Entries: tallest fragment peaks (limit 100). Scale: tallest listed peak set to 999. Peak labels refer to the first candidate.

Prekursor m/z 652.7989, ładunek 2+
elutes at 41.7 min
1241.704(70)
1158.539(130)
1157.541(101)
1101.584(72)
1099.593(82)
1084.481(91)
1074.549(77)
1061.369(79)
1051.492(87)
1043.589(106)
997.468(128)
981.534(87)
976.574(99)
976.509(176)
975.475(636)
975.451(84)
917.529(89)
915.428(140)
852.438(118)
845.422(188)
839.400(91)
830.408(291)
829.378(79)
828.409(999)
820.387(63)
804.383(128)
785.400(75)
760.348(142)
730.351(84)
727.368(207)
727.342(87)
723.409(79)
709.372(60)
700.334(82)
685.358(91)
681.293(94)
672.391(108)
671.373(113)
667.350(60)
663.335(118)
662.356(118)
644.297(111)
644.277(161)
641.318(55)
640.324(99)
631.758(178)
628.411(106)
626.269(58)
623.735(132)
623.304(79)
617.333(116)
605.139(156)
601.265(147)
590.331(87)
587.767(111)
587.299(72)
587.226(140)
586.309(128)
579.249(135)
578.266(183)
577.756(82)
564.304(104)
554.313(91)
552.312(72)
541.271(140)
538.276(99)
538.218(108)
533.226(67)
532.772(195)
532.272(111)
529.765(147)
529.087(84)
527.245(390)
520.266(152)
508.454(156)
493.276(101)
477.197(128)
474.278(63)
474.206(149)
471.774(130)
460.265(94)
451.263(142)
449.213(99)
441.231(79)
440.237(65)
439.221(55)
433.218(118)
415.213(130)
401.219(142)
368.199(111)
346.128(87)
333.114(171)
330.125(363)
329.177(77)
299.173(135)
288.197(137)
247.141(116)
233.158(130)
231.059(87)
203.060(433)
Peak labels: 527.245 [y(4)] | 640.324 [y(5) +I] | 727.368 [y(6) +S] | 828.409 [y(7) +T] | 975.475 [y(8) +F] | 1074.549 [y(9) +V] | 231.059 [b(2) +DD] | 330.125 [b(3) +V] | 477.197 [b(4) +F] | 915.428 [b(8)] | 1157.541 [b(10) +IE] | 760.348 [b(7)-18] | 449.213 [b(8)-18^2] | 644.297 [p-17^2] | 451.263 [int(SIHI)] | 493.276 [int(IHIE)] | 1158.539 [b(10) isotope]
Best candidate: DDVFTSIHIEE
Confidence: high, 99%
PTMs: none | Theoretical neutral mass: 1303.5932 Da | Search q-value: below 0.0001 | Protein: DNA-directed RNA polymerase subunit beta (rpoB, B8GZW7) | Position in protein: 831-841 | Organism: Caulobacter vibrioides | Specificity: one end was not made by the enzyme | Residues the ladder does not order: I9-E10

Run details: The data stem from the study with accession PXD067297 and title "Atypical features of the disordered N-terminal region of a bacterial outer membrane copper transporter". Sampled organism(s): Caulobacter vibrioides NA1000. Experimental condition: strain: NA1000; medium: PYE. Proteins were cut into peptides with trypsin. The mass spectrometer used for acquisition was timsTOF Pro.